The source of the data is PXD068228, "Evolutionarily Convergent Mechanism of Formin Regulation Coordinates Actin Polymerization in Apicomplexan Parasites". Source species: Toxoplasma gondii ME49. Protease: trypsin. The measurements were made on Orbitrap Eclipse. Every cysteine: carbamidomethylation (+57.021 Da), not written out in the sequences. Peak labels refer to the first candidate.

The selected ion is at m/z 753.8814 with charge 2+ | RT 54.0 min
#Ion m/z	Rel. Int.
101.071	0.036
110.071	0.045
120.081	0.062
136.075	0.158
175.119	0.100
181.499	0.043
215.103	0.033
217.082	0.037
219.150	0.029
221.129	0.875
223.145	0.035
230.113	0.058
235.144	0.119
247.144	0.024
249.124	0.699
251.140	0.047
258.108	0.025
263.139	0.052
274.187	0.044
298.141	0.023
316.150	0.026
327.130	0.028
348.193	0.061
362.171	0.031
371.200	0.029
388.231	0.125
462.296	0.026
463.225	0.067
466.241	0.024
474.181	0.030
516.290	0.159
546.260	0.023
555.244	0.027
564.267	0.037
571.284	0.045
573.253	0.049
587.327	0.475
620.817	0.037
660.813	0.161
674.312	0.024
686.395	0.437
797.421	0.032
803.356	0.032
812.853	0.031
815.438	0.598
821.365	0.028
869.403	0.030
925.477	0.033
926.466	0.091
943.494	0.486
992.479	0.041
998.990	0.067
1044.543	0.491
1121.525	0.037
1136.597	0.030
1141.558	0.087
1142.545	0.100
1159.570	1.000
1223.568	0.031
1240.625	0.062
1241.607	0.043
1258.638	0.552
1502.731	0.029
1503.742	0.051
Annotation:
  175.119 y_1+
  274.187 y_2+
  388.231 y_3+
  516.290 y_4+
  587.327 y_5+
  686.395 y_6+
  815.438 y_7+
  943.494 y_8+
  1044.543 y_9+
  1159.570 y_10+
  1258.638 y_11+
  249.124 b_2+
  348.193 b_3+
  564.267 b_5+
  821.365 b_7+
  371.200 y_3-NH3+
  797.421 y_7-H2O+
  926.466 y_8-NH3+
  1141.558 y_10-H2O+
  1142.545 y_10-NH3+
  571.284 y_10-H2O++
  1240.625 y_11-H2O+
  1241.607 y_11-NH3+
  620.817 y_11-H2O++
  546.260 b_5-H2O+
  674.312 b_6-H2O+
  803.356 b_7-H2O+
  221.129 a_2+
  215.103 internal VD
  217.082 internal DT
  219.150 internal FV-CO
  230.113 internal TQ
  247.144 internal FV
  258.108 internal QE
  298.141 internal VDT-H2O
  316.150 internal VDT
  362.171 internal FVD
  474.181 internal DTQE
  101.071 immonium Q
  120.081 immonium F
Top candidate: TFVDTQEVAQNVR (0.99)
Bonds covered: 11 of 12
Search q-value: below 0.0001
Protein: EF-hand domain-containing protein (TGME49_230350, A0A125YWX8)
Location: 551-563
Neutral mass: 1505.748 Da